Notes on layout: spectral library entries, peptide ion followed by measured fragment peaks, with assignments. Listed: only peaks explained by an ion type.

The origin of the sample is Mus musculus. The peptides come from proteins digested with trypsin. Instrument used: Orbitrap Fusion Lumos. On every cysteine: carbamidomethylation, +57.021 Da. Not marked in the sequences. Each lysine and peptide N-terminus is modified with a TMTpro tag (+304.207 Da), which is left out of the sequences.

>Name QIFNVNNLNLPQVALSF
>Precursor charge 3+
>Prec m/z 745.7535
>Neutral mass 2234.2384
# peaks
{120.081, 65%} F immonium
{166.086, 26%} y(1)+
{173.128, 6%} internal LS-CO
{198.124, 7%} internal PQ-CO
{200.139, 7%} internal NL-CO
{201.123, 10%} internal LS
{214.119, 6%} internal NV
{226.119, 55%} internal PQ
{228.134, 12%} internal NL
{229.093, 7%} internal NN
{235.108, 5%} y(2)-H2O+
{253.118, 32%} y(2)+
{262.119, 11%} internal FN
{305.214, 15%} whole tag
{325.187, 40%} internal NLP
{342.177, 7%} internal NNL
{396.224, 20%} internal PQVA
{433.273, 68%} b(1)+
{509.306, 7%} internal PQVAL
{518.362, 9%} a(2)+
{546.358, 100%} b(2)+
{665.432, 6%} a(3)+
{693.426, 58%} b(3)+
{779.473, 8%} a(4)+
{807.468, 88%} b(4)+
{878.541, 7%} a(5)+
{906.536, 55%} b(5)+
{1020.579, 16%} b(6)+
{1117.596, 16%} b(7)-NH3+
{1134.621, 35%} b(7)+
{1230.681, 13%} b(8)-NH3+
{1247.705, 34%} b(8)+
{1344.723, 22%} b(9)-NH3+
{1361.747, 10%} b(9)+
{1457.806, 21%} b(10)-NH3+
{1474.832, 27%} b(10)+
Est. probability: 99%